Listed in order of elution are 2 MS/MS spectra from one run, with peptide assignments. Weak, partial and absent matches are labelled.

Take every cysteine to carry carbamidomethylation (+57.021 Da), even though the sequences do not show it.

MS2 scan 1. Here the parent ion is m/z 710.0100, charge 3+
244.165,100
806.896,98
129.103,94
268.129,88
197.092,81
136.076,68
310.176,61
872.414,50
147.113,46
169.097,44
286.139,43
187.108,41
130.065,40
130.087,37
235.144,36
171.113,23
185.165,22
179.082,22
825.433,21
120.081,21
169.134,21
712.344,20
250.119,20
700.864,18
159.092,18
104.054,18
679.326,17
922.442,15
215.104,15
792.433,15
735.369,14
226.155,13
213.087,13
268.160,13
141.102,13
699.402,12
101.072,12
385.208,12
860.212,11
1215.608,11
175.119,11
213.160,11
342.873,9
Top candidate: (+42.01)-ATAVMPDGQFKDISLSDYK
Estimated confidence: 90%
Close rivals: none
Modified residues: acetylation on the N-terminus
Chemical formula: C94H146N22O32S
Monoisotopic mass: 2127.0194 Da
Explained intensity: 66%
Cleavages seen: 10 of 18
Peak labels:
244.165,100 (n/a)
806.896,98 (y14²⁺)
129.103,94 (y1-H2O)
268.129,88 (b3-H2O)
197.092,81 (b2-H2O)
136.076,68 (immonium Y)
310.176,61 (y2)
872.414,50 (y15²⁺)
147.113,46 (y1)
169.097,44 (n/a)
286.139,43 (b3)
187.108,41 (a2)
130.065,40 (n/a)
130.087,37 (y1-NH3)
235.144,36 (n/a)
171.113,23 (int(AV))
185.165,22 (n/a)
179.082,22 (n/a)
825.433,21 (y7)
120.081,21 (immonium F)
169.134,21 (n/a)
712.344,20 (y6)
250.119,20 (n/a)
700.864,18 (y12²⁺)
159.092,18 (n/a)
104.054,18 (immonium M)
679.326,17 (n/a)
922.442,15 (y8-H2O)
215.104,15 (b2)
792.433,15 (n/a)
735.369,14 (n/a)
226.155,13 (n/a)
213.087,13 (int(PD))
268.160,13 (n/a)
141.102,13 (n/a)
699.402,12 (n/a)
101.072,12 (immonium Q)
385.208,12 (b4)
860.212,11 (n/a)
1215.608,11 (y10)
175.119,11 (n/a)
213.160,11 (n/a)
342.873,9 (n/a)

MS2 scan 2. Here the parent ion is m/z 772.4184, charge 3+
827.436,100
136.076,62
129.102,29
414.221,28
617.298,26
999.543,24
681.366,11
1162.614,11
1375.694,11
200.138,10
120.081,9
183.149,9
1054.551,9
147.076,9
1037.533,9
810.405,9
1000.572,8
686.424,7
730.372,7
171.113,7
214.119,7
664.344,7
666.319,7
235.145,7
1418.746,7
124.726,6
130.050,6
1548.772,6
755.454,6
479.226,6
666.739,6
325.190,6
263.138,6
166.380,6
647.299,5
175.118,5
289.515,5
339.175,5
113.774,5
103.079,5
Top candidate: (+42.01)-LKAFLASPEYVNLPINGNGKQ
Estimated confidence: 35%
Close rivals: none
Peak labels:
827.436,100 (y8)
136.076,62 (immonium Y)
129.102,29 (n/a)
414.221,28 (y8²⁺)
617.298,26 (y6)
999.543,24 (b9)
681.366,11 (n/a)
1162.614,11 (b10)
1375.694,11 (n/a)
200.138,10 (int(KA))
120.081,9 (immonium F)
183.149,9 (n/a)
1054.551,9 (y10)
147.076,9 (y1)
1037.533,9 (y10-NH3)
810.405,9 (y8-NH3)
1000.572,8 (n/a)
686.424,7 (b6)
730.372,7 (y7)
171.113,7 (n/a)
214.119,7 (int(VN))
664.344,7 (n/a)
666.319,7 (n/a)
235.145,7 (int(YV-CO))
1418.746,7 (n/a)
124.726,6 (n/a)
130.050,6 (y1-NH3)
1548.772,6 (n/a)
755.454,6 (b7-H2O)
479.226,6 (n/a)
666.739,6 (n/a)
325.190,6 (n/a)
263.138,6 (int(YV))
166.380,6 (n/a)
647.299,5 (n/a)
175.118,5 (n/a)
289.515,5 (n/a)
339.175,5 (n/a)
113.774,5 (n/a)
103.079,5 (n/a)

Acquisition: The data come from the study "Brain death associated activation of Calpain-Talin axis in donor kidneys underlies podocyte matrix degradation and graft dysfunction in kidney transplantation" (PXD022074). The biological source of the sample is Homo sapiens. Conditions of this sample: run type: fraction series; material: kidney cortex biopsy, pooled; fraction: gel slice 20. The proteins had been digested by trypsin. MS instrument: Q Exactive HF.